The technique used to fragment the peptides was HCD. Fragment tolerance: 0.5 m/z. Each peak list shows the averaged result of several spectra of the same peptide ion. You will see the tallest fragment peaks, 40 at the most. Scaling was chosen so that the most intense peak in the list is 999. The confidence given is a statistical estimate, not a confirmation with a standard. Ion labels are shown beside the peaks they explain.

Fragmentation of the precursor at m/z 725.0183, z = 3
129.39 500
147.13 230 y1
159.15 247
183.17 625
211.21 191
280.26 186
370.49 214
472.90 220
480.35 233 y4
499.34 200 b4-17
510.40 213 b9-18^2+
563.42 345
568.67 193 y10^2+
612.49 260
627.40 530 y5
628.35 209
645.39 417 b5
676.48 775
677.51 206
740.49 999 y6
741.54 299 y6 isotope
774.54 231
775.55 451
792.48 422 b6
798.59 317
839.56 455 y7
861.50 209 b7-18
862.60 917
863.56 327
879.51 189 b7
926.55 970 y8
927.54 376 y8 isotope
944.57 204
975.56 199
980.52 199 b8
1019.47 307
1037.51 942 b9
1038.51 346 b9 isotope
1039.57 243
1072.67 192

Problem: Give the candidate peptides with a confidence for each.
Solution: KEEEEFSTGPLSVLM(ox)M(ox)SVK (secure)

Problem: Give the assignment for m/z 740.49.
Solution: Identity of m/z 740.49: y6 - the last 6 residues (LMMSVK), charge 1+.

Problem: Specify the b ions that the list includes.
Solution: b5, b6, b7, b8 and b9.

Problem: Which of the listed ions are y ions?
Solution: y1, y4, y5, y6, y7, y8 and y10.